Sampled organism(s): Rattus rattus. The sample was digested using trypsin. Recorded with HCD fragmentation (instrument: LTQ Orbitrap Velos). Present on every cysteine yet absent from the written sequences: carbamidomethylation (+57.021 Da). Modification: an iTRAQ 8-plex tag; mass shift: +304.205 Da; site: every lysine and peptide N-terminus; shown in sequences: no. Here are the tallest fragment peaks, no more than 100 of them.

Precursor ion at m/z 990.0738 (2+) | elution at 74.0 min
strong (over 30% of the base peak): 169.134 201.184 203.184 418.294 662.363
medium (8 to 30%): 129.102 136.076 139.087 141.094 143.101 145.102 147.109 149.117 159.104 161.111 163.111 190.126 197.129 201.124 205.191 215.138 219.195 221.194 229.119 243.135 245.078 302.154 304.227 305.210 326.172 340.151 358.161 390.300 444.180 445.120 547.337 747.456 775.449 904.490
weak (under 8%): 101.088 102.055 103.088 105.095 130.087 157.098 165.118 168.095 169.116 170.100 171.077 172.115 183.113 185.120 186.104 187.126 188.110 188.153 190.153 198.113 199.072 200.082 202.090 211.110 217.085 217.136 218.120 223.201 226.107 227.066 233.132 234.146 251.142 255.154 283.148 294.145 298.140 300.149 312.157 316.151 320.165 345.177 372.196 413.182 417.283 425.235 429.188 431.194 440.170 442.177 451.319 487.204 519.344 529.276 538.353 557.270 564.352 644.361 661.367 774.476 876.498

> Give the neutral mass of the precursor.
1978.133 Da, calculated as (m/z − 1.00728) × 2.

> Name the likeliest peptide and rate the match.
IEDLELVPVESK, 99%

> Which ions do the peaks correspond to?
451.319  y1
538.353  y2
418.294  b1
547.337  b2
662.363  b3
775.449  b4
904.490  b5
644.361  b3-H2O
390.300  a1
519.344  a2
747.456  a4
876.498  a5
298.140  internal VES-H2O
316.151  internal VES
326.172  internal PVE
340.151  internal EDL-H2O
358.161  internal EDL
425.235  internal VPVE
487.204  internal EDLE
102.055  immonium E
305.210  whole tag

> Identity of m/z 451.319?
You are looking at y1 at m/z 451.319, which corresponds to the last residue (K), charge 1+.

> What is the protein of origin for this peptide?
Villin-1 (Vil1, A6JVU7, Rattus norvegicus), residues 405 to 416.

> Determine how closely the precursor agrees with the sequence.
Calculated m/z: 990.0797; error: -5.9 ppm.

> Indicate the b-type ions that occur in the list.
b1, b2, b3, b4 and b5.